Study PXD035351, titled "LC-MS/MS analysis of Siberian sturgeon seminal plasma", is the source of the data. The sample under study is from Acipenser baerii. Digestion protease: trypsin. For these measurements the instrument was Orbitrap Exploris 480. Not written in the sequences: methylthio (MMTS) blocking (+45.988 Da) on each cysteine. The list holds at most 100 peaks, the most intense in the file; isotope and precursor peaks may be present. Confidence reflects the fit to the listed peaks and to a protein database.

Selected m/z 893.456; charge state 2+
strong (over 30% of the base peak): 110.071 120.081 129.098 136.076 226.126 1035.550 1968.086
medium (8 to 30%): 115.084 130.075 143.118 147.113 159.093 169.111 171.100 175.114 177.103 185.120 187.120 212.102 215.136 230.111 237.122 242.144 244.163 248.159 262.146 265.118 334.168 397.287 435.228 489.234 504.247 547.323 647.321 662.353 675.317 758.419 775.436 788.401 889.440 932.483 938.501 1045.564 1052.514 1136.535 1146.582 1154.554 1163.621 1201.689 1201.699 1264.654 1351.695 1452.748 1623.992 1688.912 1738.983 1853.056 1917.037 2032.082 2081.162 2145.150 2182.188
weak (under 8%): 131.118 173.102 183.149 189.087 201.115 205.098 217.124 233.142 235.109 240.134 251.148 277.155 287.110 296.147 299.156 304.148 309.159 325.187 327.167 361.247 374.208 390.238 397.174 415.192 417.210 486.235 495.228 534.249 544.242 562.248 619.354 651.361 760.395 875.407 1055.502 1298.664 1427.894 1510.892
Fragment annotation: 147.113 (y(1)), 248.159 (y(2)), 361.247 (y(3)), 547.323 (y(4)), 662.353 (y(5)), 775.436 (y(6)), 938.501 (y(7)), 1035.550 (y(8)), 1163.621 (y(9)), 1264.654 (y(10)), 1351.695 (y(11)), 1452.748 (y(12)), 435.228 (b(4)), 758.419 (y(6)-NH3), 1146.582 (y(9)-NH3), 417.210 (b(4)-H2O), 504.247 (b(5)-H2O), 143.118 (a(2)), 309.159 (internal TQP-H2O), 327.167 (internal TQP), 374.208 (internal PYL), 489.234 (internal PYLD), 675.317 (internal PYLDW), 788.401 (internal PYLDWI), 136.076 (Y immonium), 159.093 (W immonium)
ID: GIYTSTQPYLDWITK
ID confidence: near certain, 99%
Theoretical neutral mass: 1784.8985 Da; Intensity explained: 36%; Backbone bonds with an ion: 12 of 14; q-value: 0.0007; Source protein: Acrosin (ACR, A0AAD8DDV6); Neutral mass: 1784.897 Da; Specificity: one end was not made by the enzyme; Order taken from the database: G1-Y3